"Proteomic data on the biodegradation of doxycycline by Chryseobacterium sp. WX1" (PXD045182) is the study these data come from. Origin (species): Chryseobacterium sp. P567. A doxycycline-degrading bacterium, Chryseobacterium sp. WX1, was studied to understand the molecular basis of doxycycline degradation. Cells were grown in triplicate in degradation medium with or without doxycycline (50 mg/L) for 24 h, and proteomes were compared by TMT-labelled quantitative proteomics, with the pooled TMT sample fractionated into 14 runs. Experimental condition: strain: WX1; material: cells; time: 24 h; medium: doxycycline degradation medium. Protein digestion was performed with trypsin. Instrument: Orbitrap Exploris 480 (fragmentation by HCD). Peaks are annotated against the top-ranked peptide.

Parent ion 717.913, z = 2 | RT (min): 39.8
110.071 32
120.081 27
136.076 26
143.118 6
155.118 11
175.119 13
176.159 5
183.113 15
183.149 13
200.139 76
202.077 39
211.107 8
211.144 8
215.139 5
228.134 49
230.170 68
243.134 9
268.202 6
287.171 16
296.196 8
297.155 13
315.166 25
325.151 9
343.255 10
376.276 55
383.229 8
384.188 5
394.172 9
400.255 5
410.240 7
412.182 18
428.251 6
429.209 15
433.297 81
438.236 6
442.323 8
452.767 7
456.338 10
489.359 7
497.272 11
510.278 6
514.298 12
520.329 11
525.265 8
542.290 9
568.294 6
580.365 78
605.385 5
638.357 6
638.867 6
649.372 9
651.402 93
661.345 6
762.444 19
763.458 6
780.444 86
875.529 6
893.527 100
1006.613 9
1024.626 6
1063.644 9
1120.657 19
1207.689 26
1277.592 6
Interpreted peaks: 376.28 = y(1) +K[+229.1629]; 433.30 = y(2) +G; 580.37 = y(3) +F; 651.40 = y(4) +A; 780.44 = y(5) +E; 893.53 = y(6) +L; 1006.61 = y(7) +I; 1063.64 = y(8) +G; 1120.66 = y(9) +G; 1207.69 = y(10) +S; 228.13 = b(2) +NL; 315.17 = b(3) +S; 429.21 = b(5) +GG; 542.29 = b(6) +I; 211.11 = b(2)-NH3; 297.16 = b(3)-H2O; 412.18 = b(5)-NH3; 525.27 = b(6)-NH3; 200.14 = a(2); 287.17 = a(3); 514.30 = a(6); 215.14 = internal LE-CO; 243.13 = internal LE; 120.08 = F immonium; 230.17 = whole tag
Putative peptide: NLSGGILEAFGK[+229.1629] (very high, 99%)
Mods: a TMT 6/10/11-plex tag on K12; Molecular formula: C62[13C]4H108N15[15N]O19; Theoretical neutral mass: 1433.8081 Da; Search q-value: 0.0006